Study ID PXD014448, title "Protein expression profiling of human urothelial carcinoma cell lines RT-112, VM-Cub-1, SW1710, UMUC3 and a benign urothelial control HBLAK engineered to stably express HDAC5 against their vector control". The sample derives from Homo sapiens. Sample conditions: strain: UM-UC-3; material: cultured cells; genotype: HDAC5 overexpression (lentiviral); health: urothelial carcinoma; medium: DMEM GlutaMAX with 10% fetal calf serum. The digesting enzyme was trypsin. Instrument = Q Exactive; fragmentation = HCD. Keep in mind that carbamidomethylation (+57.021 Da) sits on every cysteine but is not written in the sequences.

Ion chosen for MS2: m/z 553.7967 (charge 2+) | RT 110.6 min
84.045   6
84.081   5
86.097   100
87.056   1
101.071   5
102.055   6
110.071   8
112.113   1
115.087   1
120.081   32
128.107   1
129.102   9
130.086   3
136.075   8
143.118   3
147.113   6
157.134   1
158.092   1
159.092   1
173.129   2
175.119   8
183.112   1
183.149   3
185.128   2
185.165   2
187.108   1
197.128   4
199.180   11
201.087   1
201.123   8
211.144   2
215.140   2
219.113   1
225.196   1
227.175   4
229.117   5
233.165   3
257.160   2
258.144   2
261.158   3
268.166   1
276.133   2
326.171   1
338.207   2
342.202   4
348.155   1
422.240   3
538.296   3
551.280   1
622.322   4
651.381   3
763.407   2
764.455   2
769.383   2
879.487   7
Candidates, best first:
  [Gln->pyro-Glu]-QLLFAEFQK 0.99
Mods: cyclisation to pyroglutamate on the N-terminus
Explained intensity: 73%
Backbone bonds with an ion: 5 of 8
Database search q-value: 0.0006
Protein: Histone deacetylase 5 (HDAC5, Q9UQL6)
Position in protein: 92-100
Species: Homo sapiens
Residues whose order the peaks leave open: Q1-L3, F7-Q8
Identified fragments: 147.113 -> y1, 422.240 -> y3, 551.280 -> y4, 622.322 -> y5, 769.383 -> y6, 338.207 -> b3, 129.102 -> y1-H2O, 130.086 -> y1-NH3, 257.160 -> y2-H2O, 258.144 -> y2-NH3, 538.296 -> b5-H2O, 84.045 -> a1, 197.128 -> a2, 199.180 -> internal LL-CO, 201.087 -> internal AE, 219.113 -> internal FA, 227.175 -> internal LL, 233.165 -> internal LF-CO, 261.158 -> internal LF, 276.133 -> internal FQ, 348.155 -> internal FAE, 84.081 -> K-NH3 immonium, 86.097 -> L/I immonium, 101.071 -> Q immonium, 102.055 -> E immonium, 120.081 -> F immonium